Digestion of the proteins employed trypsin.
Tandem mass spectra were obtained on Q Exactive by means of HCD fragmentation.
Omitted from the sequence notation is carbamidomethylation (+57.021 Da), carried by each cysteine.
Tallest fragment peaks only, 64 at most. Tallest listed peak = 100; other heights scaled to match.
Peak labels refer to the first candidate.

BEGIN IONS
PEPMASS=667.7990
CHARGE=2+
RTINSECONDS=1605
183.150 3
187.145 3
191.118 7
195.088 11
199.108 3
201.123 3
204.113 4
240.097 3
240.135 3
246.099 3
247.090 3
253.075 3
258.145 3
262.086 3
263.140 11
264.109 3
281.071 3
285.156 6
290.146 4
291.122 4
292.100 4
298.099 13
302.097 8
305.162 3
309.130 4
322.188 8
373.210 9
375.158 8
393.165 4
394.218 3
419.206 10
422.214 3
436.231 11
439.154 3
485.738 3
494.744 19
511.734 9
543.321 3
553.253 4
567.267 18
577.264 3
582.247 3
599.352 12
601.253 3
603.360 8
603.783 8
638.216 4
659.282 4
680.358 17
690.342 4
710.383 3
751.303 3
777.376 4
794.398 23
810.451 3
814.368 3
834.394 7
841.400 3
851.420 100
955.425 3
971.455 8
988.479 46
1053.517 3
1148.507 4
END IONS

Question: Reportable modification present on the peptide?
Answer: No, nothing to report.

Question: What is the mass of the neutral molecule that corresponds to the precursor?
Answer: From (m/z − 1.00728) × 2 we get 1333.583 Da.

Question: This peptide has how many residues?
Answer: It contains 10 residues.

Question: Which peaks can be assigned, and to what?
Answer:
| m/z | ion |
|---|---|
| 322.188 | y2 |
| 436.231 | y3 |
| 567.267 | y4 |
| 680.358 | y5 |
| 794.398 | y6 |
| 851.420 | y7 |
| 988.479 | y8 |
| 494.744 | y8(2+) |
| 1148.507 | y9 |
| 305.162 | y2-NH3 |
| 419.206 | y3-NH3 |
| 777.376 | y6-NH3 |
| 834.394 | y7-NH3 |
| 971.455 | y8-NH3 |
| 638.216 | b5-NH3 |
| 751.303 | b6-NH3 |
| 659.282 | p-NH3(2+) |
| 195.088 | int(HG) |
| 285.156 | int(GNL) |
| 298.099 | int(CH) |
| 309.130 | int(HGN) |
| 422.214 | int(HGNL) |

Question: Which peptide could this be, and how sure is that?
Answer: WCHGNLMNFR (almost certain)